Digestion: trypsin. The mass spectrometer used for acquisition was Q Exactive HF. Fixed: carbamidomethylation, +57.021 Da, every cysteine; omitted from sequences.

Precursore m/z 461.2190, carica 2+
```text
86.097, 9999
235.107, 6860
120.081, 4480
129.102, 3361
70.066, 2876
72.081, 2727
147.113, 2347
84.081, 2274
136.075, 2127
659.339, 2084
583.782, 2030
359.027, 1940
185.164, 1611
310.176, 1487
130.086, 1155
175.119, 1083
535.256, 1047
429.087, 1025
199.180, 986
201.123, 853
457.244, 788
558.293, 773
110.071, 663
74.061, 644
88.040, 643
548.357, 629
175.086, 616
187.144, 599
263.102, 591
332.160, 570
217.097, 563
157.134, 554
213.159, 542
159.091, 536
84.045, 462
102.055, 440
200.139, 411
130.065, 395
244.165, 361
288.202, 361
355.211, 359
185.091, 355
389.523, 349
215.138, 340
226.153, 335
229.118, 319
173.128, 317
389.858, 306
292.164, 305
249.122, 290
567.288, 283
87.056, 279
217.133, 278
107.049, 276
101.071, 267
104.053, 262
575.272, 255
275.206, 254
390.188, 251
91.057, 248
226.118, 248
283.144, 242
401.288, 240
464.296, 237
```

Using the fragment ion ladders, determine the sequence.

Precursor m/z 461.2190, charge 2+, neutral mass 920.423 Da.

The y ions, taken from the C-terminus, build up from water plus a proton (19.018):
y1 147.113: +128.095 = K
y2 310.176: +163.063 = Y
y3 457.244: +147.068 = F
y4 558.293: +101.049 = T
y5 659.339: +101.046 = T
Interval from the last y ion to the full peptide (MH+): 262.09 = a gap (could be D + F, or M + M, in either order)

What the steps support is (262.09 Da)TTFYK; they leave the rest open.

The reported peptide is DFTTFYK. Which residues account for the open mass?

262.09: DF, 262.095 by calculation
Total: 920.428 Da calculated, 920.423 Da from the precursor.

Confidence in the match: very likely, 90%
Peak assignments: 235.107 a2, 120.081 immonium F, 129.102 y1-H2O, 147.113 y1, 84.081 immonium K-NH3, 136.075 immonium Y, 659.339 y5, 310.176 y2, 130.086 y1-NH3, 457.244 y3, 558.293 y4, 74.061 immonium T, 88.040 a1, 263.102 b2, 292.164 y2-H2O